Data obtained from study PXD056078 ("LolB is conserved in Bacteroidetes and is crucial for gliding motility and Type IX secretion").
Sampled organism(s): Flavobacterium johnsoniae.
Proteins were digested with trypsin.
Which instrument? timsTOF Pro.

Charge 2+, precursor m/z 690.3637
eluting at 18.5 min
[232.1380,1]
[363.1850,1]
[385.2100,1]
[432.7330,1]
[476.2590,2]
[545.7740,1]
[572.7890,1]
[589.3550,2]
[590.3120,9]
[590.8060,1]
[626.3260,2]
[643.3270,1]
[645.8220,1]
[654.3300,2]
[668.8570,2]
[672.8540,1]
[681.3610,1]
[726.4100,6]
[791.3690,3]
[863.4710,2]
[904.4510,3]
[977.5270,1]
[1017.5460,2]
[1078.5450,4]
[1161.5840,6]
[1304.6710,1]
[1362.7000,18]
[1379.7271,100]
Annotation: 232.1380 -> y2 +GR, 363.1850 -> y3 +M, 476.2590 -> y4 +I, 589.3550 -> y5 +I, 726.4100 -> y6 +H, 863.4710 -> y7 +H, 977.5270 -> y8 +N, 1078.5450 -> y9 +T, 590.3120 -> y10++ +T, 654.3300 -> b6, 791.3690 -> b7 +H, 904.4510 -> b8 +I, 1017.5460 -> b9 +I, 1161.5840 -> y10-H2O, 385.2100 -> b4-H2O, 626.3260 -> a6, 681.3610 -> precursor-H2O++, 1379.7271 -> precursor
Leading candidate: SLTTNHHIIMGR
Posterior probability: 0.99
Molecular formula: C58H98N20O17S
Calculated mass: 1378.7140 Da
Backbone bonds with an ion: 9 of 11
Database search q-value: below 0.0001
Measured neutral mass: 1378.713 Da